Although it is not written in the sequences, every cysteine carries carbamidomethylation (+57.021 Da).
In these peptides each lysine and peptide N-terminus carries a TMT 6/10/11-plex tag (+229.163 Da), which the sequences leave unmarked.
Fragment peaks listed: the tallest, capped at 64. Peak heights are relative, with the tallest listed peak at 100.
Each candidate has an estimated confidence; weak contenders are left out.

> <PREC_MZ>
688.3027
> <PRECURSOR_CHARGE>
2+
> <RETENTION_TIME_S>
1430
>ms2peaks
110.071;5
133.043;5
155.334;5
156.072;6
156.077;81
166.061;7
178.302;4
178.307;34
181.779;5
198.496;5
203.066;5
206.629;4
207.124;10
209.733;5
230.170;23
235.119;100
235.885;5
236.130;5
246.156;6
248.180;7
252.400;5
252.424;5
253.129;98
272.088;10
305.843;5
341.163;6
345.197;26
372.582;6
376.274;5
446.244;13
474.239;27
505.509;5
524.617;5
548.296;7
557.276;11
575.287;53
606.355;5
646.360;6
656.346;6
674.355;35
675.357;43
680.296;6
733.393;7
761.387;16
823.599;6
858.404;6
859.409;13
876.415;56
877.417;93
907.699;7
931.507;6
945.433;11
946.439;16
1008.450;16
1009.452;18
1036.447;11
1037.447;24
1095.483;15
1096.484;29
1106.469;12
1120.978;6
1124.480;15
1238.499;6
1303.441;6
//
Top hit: DETVSDCSPH 99%
Mods: only the fixed ones | Elemental formula: C52[13C]4H87N14[15N]O23S | Explained intensity: 56% | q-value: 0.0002 | Protein match: F-actin-capping protein subunit beta (Capzb, P47757) | Position in protein: 200-209 | Precursor neutral mass: 1374.591 Da | Termini: one end was not made by the enzyme | Stretches of unproven order: none
Fragment assignments: 156.08 y1, 253.13 y2, 345.20 b1, 474.24 b2, 575.29 b3, 674.36 b4, 761.39 b5, 876.42 b6, 1036.45 b7, 235.12 y2-18, 557.28 b3-18, 656.35 b4-18, 858.40 b6-18, 446.24 a2, 646.36 a4, 733.39 a5, 1008.45 a7, 203.07 SD internal, 110.07 immonium H, 133.04 immonium C(cam), 230.17 whole tag, 1009.45 a7 isotope

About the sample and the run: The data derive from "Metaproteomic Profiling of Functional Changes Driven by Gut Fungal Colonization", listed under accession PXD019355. The biological source of the sample is Mus musculus. Conditions of this sample: material: jejunal tissue. Digestion was done with trypsin. Instrument used: Orbitrap Fusion Lumos. Fragmentation used: HCD.